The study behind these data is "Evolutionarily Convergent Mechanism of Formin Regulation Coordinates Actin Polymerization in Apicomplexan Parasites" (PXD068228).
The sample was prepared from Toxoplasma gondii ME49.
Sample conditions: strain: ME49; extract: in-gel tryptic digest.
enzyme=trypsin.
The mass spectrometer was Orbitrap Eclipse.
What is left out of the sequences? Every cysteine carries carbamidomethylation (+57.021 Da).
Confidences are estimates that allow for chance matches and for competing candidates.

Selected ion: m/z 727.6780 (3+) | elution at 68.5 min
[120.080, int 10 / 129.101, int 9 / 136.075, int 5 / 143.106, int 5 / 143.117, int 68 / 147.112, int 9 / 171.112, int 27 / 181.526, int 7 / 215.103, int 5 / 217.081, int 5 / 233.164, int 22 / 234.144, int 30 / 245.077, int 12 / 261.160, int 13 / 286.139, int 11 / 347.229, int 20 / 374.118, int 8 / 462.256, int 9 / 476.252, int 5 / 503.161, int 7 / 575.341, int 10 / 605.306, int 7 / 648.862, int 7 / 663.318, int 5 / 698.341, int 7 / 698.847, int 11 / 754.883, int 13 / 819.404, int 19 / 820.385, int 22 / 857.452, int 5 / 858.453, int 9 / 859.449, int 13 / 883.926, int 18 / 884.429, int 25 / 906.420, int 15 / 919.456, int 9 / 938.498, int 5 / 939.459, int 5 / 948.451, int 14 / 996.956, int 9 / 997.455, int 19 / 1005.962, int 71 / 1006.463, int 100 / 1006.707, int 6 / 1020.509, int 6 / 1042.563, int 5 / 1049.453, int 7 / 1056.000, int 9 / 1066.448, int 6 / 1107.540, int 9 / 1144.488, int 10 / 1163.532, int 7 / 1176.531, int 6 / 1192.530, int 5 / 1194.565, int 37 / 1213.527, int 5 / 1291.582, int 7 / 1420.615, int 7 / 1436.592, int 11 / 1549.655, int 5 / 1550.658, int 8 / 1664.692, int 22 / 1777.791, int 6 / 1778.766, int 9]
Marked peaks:
- y1 +K, 147.112
- y2 +S, 234.144
- y3 +I, 347.229
- y4 +D, 462.256
- y5 +L, 575.341
- y10(2+), 605.306
- y12(2+) +AD, 698.341
- y13(2+) +L, 754.883
- y14(2+) +E, 819.404
- y15(2+) +E, 883.926
- y16(2+) +E, 948.451
- y17(2+) +D, 1005.962
- b2 +AV, 171.112
- b3 +D, 286.139
- y1-H2O, 129.101
- y17-H2O(2+), 996.956
- y17-NH3(2+), 997.455
- a2, 143.117
- VD internal, 215.103
- DE-CO internal, 217.081
- DE internal, 245.077
- DEE internal, 374.118
- DEEE internal, 503.161
- Y immonium, 136.075
- y12(2+) isotope, 698.847
- y15(2+) isotope, 884.429
- y17(2+) isotope, 1006.463
Leading candidate: AVDEEELADRDAYELDISK
Match probability: 99%
Molecular formula: C92H145N23O38 | Theoretical neutral mass: 2180.0121 Da | Precursor error: +0.0 ppm | Explained intensity: 61% | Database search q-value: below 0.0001 | Taxon: Toxoplasma gondii | Stretches of unproven order: A1-V2, A8-D9, R10-E14